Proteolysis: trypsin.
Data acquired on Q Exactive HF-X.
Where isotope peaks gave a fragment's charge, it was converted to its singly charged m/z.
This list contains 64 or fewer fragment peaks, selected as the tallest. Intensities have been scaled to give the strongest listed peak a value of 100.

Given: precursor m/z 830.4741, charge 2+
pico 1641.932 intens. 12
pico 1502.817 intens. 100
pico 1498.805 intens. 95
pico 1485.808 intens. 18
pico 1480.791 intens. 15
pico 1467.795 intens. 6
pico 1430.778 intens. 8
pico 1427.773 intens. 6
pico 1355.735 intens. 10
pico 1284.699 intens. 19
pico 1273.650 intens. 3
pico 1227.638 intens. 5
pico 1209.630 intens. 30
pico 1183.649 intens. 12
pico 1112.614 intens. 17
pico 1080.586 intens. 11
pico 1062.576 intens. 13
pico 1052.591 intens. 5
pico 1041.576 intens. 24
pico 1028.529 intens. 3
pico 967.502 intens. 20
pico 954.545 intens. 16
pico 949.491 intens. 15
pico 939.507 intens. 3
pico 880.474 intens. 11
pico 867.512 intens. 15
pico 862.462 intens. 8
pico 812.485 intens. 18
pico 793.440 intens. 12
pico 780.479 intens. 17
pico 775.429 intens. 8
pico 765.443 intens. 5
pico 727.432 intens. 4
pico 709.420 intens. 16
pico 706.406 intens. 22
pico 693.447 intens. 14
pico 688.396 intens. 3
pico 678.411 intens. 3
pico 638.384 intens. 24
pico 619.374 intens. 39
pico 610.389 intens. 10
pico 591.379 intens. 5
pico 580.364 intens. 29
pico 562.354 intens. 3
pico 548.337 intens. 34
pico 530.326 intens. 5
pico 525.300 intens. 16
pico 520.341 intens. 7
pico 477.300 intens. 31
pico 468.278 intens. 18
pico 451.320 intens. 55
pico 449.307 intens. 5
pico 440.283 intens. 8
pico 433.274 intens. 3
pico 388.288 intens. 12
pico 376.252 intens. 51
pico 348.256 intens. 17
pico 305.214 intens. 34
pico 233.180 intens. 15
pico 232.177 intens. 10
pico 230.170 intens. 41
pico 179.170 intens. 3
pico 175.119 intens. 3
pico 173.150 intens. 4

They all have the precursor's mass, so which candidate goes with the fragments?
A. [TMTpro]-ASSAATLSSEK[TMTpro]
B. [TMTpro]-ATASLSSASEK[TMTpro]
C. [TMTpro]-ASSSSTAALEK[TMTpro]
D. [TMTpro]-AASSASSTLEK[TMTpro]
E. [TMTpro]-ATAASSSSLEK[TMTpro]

The answer is E. For the b and y ions, the match counts are 8 for A, 10 for B, 8 for C, 8 for D and 20 for E.

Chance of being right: 0.99
Peak labels:
whole tag: 305.214
a1: 348.256
b1: 376.252
a2: 449.307
y1: 451.320
b2: 477.300
a3: 520.341
b3-H2O: 530.326
b3: 548.337
y2-H2O: 562.354
y2: 580.364
a4: 591.379
b4: 619.374
a5: 678.411
b5-H2O: 688.396
y3: 693.447
b5: 706.406
a6: 765.443
b6-H2O: 775.429
y4: 780.479
b6: 793.440
b7-H2O: 862.462
y5: 867.512
b7: 880.474
a8: 939.507
b8-H2O: 949.491
y6: 954.545
b8: 967.502
y7: 1041.576
a9: 1052.591
b9-H2O: 1062.576
b9: 1080.586
y8: 1112.614
y9: 1183.649
b10: 1209.630
y10: 1284.699